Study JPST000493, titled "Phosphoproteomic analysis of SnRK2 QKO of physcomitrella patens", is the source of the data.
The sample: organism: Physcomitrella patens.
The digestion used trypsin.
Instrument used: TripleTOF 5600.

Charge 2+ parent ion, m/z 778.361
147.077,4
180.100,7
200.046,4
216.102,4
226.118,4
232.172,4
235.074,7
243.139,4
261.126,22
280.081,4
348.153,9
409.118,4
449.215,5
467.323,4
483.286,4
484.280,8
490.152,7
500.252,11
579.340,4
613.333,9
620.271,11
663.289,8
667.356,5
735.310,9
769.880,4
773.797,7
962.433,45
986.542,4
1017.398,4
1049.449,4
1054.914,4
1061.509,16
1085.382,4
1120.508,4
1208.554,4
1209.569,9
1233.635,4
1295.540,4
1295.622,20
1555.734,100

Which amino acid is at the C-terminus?
Arginine [R].

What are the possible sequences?
* IM[Oxidation]SFVGGIDLC[Carbamidomethyl]DGR, probability 0.90

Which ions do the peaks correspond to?
620.271 y5 | 735.310 y6 | 962.433 y9 | 1061.509 y10 | 1208.554 y11 | 1295.622 y12 | 261.126 b2 | 348.153 b3 | 1209.569 b11

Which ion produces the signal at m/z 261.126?
At m/z 261.126: b2, corresponding to the first 2 residues (IM), charge 1+.

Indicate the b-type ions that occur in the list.
b2, b3 and b11.